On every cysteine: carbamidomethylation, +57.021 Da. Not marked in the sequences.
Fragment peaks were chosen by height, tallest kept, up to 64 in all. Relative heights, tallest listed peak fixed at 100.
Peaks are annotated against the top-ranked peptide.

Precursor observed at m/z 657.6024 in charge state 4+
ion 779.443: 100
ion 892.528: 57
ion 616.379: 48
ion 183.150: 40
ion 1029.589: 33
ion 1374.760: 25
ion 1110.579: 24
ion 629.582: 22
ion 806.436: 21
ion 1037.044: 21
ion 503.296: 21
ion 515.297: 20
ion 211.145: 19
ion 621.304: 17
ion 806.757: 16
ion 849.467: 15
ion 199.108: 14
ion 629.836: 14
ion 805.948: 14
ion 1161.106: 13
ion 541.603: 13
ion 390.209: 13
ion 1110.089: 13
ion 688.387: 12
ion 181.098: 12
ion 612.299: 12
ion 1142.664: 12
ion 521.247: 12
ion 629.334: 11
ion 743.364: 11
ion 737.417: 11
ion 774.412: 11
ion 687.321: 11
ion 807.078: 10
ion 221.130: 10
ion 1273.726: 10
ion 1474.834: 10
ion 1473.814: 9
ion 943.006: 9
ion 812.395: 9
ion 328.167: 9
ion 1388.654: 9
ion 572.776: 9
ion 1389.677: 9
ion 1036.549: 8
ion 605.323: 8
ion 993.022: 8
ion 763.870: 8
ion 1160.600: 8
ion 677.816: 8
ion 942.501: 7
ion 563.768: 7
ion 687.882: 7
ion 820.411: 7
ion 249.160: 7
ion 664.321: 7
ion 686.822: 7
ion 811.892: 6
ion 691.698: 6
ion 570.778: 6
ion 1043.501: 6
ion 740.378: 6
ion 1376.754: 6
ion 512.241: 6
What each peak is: 390.209 = y3, 503.296 = y4, 616.379 = y5, 779.443 = y6, 892.528 = y7, 1029.589 = y8, 515.297 = y8^2+, 1142.664 = y9, 1273.726 = y10, 1374.760 = y11, 687.882 = y11^2+, 1473.814 = y12, 737.417 = y12^2+, 805.948 = y13^2+, 849.467 = y14^2+, 942.501 = y15^2+, 993.022 = y16^2+, 1036.549 = y17^2+, 1110.089 = y18^2+, 740.378 = y18^3+, 1160.600 = y19^2+, 629.334 = y21^4+, 211.145 = b2, 743.364 = b13^2+, 1110.579 = b19-H2O^2+, 183.150 = a2, 181.098 = internal-PT-H2O, 199.108 = internal-PT, 629.582 = y21^4+ iso1, 629.836 = y21^4+ iso2, 943.006 = y15^2+ iso1, 1161.106 = y19^2+ iso1
Matches:
* LPPTFSTWSHVTMLHLYLINTR	99%
PTMs: none | Molecular formula: C123H187N31O31S | Error: +2.8 ppm | Matched intensity: 67% | Bonds covered: 19 of 21 | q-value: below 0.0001

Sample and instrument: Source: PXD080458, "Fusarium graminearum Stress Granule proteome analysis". The sample derives from Fusarium graminearum. The study characterises heat shock-induced stress granule-like structures in the wheat pathogen Fusarium graminearum, using purification followed by RNA-seq and proteomics. Proteins in the stress granule-enriched fraction were compared with whole-cell lysate under heat shock to find putative stress granule components, such as the mRNA export factor FgYra1. Experimental condition: extract: stress granule-enriched fraction. The protein sample was treated with trypsin for digestion. Tandem mass spectra were obtained on Q Exactive.